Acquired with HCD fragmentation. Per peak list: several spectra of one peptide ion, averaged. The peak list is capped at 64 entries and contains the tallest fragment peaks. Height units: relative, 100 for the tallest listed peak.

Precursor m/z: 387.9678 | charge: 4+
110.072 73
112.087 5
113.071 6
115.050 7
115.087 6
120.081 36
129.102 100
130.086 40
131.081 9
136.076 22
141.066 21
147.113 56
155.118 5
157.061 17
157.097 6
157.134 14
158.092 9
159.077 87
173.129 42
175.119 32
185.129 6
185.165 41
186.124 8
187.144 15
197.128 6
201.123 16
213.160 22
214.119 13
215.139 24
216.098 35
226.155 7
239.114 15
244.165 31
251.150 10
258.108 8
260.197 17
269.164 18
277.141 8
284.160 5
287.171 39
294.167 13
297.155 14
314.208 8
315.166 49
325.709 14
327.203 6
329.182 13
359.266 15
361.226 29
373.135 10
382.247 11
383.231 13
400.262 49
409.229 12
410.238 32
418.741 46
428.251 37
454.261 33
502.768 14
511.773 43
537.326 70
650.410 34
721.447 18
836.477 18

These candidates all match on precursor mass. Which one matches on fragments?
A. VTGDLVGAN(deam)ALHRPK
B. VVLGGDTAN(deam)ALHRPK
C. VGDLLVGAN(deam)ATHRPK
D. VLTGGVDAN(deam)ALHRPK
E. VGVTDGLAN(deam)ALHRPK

Answer: D
Tally of matched b and y ions: 13 for A, 12 for B, 6 for C, 15 for D and 13 for E.

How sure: 99%
Annotation:
147.11,y1
244.17,y2
537.33,y4
269.16,y4^2
650.41,y5
325.71,y5^2
721.45,y6
361.23,y6^2
836.48,y7
418.74,y7^2
454.26,y8^2
511.77,y9^2
213.16,b2
314.21,b3
428.25,b5
129.10,y1-18
130.09,y1-17
226.16,y2-18
502.77,y9-18^2
410.24,b5-18
185.17,a2
400.26,a5
115.05,int GG
131.08,int TG-28
141.07,int TG-18
157.10,int GV
157.13,int AL-28
159.08,int TG
185.13,int AL
187.14,int LT-28
197.13,int LT-18
214.12,int GGV
215.14,int LT
216.10,int TGG
251.15,int LH
258.11,int AN(deam)A
294.17,int HR
315.17,int TGGV
329.18,int LTGG
373.14,int DAN(deam)A
110.07,imm. H
112.09,imm. R-17